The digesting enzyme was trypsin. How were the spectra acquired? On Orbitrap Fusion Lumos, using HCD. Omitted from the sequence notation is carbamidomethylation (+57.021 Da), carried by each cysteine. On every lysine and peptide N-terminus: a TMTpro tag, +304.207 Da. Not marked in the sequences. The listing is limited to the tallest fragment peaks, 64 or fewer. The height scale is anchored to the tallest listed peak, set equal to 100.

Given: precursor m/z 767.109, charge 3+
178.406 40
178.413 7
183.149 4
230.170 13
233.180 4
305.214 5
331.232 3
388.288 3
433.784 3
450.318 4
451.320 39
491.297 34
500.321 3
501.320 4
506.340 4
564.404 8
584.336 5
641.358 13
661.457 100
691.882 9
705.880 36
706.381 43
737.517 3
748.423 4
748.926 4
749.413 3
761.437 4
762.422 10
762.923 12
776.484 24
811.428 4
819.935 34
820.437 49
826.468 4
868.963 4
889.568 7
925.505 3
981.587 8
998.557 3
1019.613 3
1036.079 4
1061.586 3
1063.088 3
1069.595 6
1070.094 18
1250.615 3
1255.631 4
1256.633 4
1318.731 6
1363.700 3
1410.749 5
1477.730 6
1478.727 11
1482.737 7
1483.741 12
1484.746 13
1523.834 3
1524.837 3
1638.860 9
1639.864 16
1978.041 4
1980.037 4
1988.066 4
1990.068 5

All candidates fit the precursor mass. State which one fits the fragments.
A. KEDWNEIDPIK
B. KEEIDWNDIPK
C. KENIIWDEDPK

Best fit: A
Count of matched b and y ions: 19 for A, 10 for B and 3 for C.

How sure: 0.99
Ions assigned:
y3 661.457
b8^2 M+1 820.437
b6^2 M+1 706.381
y1 451.320
b6^2 705.880
b3^2 491.297
b8^2 819.935
y4 776.484
b8 M+1 1639.864
b5^2 641.358
b7^2 M+1 762.923
b7^2 762.422
b8 1638.860
b3 981.587
y2 564.404
y5 889.568
y8 1318.731
b6 1410.749
intact tag 305.214
b4^2 584.336
b8-NH3^2 811.428
precursor-NH3^3 761.437
y3^2 331.232
b7 M+1 1524.837
b1 737.517
b2^2 433.784
b7 1523.834